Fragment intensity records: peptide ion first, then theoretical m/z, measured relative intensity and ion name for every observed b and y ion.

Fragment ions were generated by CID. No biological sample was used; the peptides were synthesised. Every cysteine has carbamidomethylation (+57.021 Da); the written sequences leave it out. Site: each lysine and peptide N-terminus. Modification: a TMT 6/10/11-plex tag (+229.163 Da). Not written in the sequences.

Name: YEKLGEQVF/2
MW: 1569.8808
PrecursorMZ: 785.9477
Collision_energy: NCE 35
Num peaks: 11
393.213 3 y3
496.813 7 b4^2
522.256 6 y4
525.323 5 b5^2
589.845 34 b6^2
653.874 100 b7^2
703.408 58 b8^2
879.534 3 b3
992.618 3 b4
1049.619 8 y7
1178.662 9 y8

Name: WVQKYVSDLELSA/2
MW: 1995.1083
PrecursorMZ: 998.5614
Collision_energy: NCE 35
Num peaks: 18
416.250 2 b1
515.318 3 b2
631.887 11 b6^2
643.377 1 b3
675.403 6 b7^2
732.916 70 b8^2
734.357 3 y7
789.458 12 b9^2
853.980 100 b10^2
910.522 63 b11^2
954.038 44 b12^2
1163.698 3 b5
1262.766 6 b6
1349.798 1 b7
1353.746 1 y10
1464.825 2 b8
1481.805 1 y11
1580.873 1 y12

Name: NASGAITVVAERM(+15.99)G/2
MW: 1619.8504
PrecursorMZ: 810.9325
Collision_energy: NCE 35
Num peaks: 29
344.213 46 b1
379.176 15 y3
415.250 33 b2
502.282 22 b3
508.218 7 y4
531.784 4 y10^2
559.304 13 b4
560.295 15 y11^2
579.255 22 y5
603.811 13 y12^2
630.341 44 b5
639.330 17 y13^2
678.324 20 y6
699.899 100 b12^2
743.425 63 b6
773.416 94 b13^2
777.392 26 y7
844.473 22 b7
878.440 28 y8
943.541 31 b8
991.524 17 y9
1042.609 37 b9
1062.561 6 y10
1113.646 22 b10
1119.583 13 y11
1206.615 22 y12
1242.689 37 b11
1277.652 17 y13
1398.790 7 b12

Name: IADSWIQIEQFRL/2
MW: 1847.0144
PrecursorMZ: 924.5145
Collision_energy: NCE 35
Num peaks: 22
343.254 12 b1
403.232 2 y6^2
414.291 19 b2
523.803 2 y8^2
529.318 65 b3
563.330 1 y4
616.350 12 b4
660.359 6 y10^2
692.373 13 y5
717.872 4 y11^2
753.391 7 y12^2
802.430 91 b5
805.457 14 y6
858.967 100 b12^2
1043.572 15 b7
1046.599 16 y8
1156.656 1 b8
1232.679 7 y9
1319.711 62 y10
1434.738 9 y11
1505.775 18 y12
1560.826 1 b11

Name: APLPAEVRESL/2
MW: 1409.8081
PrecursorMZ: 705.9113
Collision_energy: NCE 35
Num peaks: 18
301.207 34 b1
302.177 3 y5^2
398.260 3 b2
450.743 3 y8^2
504.278 2 y4
511.344 23 b3
532.327 12 b8^2
596.848 9 b9^2
603.346 67 y5
640.364 8 b10^2
679.434 7 b5
732.389 2 y6
803.426 2 y7
808.477 60 b6
900.479 27 y8
907.545 7 b7
1013.563 2 y9
1110.615 100 y10

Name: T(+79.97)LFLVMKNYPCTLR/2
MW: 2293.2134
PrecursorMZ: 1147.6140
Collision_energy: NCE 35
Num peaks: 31
389.251 1 y3
411.184 7 b1
549.281 1 y4
640.853 2 y8^2
646.334 45 y5
671.337 16 b3
686.397 25 b7^2
706.373 6 y9^2
743.419 4 b8^2
755.907 6 y10^2
784.421 15 b4
809.397 15 y6
812.449 8 y11^2
824.951 7 b9^2
873.477 4 b10^2
883.489 16 b5
885.983 13 y12^2
923.440 21 y7
942.526 100 y13^2
1004.016 22 b12^2
1014.530 11 b6
1060.558 13 b13^2
1280.698 18 y8
1371.788 6 b7
1411.739 35 y9
1485.830 4 b8
1510.807 22 y10
1623.891 22 y11
1648.894 16 b9
1770.960 12 y12
1884.044 11 y13

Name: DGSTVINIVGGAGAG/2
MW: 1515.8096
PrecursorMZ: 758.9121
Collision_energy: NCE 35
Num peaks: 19
345.197 5 b1
389.178 33 y6
488.246 33 y7
489.251 10 b3
590.298 10 b4
601.330 14 y8
689.367 24 b5
715.373 38 y9
802.451 48 b6
828.457 14 y10
916.494 14 b7
927.526 5 y11
1028.573 5 y12
1029.578 62 b8
1128.646 100 b9
1172.627 24 y14
1185.668 19 b10
1242.689 10 b11
1313.726 5 b12

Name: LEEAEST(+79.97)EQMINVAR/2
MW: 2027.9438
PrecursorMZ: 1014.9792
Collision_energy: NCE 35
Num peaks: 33
343.254 14 b1
345.224 8 y3
416.229 5 y7^2
459.267 17 y4
472.297 17 b2
480.750 3 y8^2
571.257 8 y9^2
572.352 18 y5
601.339 32 b3
672.377 27 b4
679.294 3 y11^2
703.392 21 y6
714.813 9 y12^2
779.334 7 y13^2
801.419 44 b5
831.451 35 y7
843.856 26 y14^2
888.451 22 b6
960.493 100 y8
1069.465 3 b7
1141.507 5 y9
1198.508 9 b8
1228.539 14 y10
1326.566 15 b9
1357.582 5 y11
1428.619 13 y12
1457.607 11 b10
1557.661 4 y13
1570.691 11 b11
1684.734 7 b12
1686.704 4 y14
1783.802 1 b13
1854.839 6 b14

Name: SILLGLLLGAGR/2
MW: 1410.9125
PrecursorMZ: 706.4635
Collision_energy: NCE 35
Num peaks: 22
232.140 3 y2
303.178 3 y3
317.202 33 b1
360.199 18 y4
430.286 46 b2
473.283 25 y5
491.824 3 y10^2
543.370 87 b3
586.367 29 y6
656.454 60 b4
699.451 19 y7
713.476 23 b5
756.473 100 y8
826.560 59 b6
869.557 81 y9
939.644 58 b7
982.641 62 y10
1052.728 26 b8
1095.725 34 y11
1109.750 12 b9
1180.787 7 b10
1237.808 12 b11

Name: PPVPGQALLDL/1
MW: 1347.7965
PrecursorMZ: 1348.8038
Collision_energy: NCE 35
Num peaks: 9
523.344 26 b3
677.418 3 b5
805.477 13 b6
826.467 13 y8
876.514 15 b7
989.598 25 b8
1022.588 1 y10
1102.682 27 b9
1217.709 100 b10

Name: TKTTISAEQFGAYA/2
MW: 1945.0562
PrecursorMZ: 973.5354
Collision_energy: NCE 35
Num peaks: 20
528.245 3 y5
581.366 3 b7^2
645.887 7 b8^2
656.304 1 y6
688.476 2 b2
709.916 42 b9^2
783.451 27 b10^2
785.346 1 y7
789.523 2 b3
811.961 63 b11^2
847.480 100 b12^2
856.384 3 y8
890.571 2 b4
929.012 50 b13^2
943.416 1 y9
1003.655 7 b5
1090.687 3 b6
1161.724 3 b7
1290.767 7 b8
1418.826 5 b9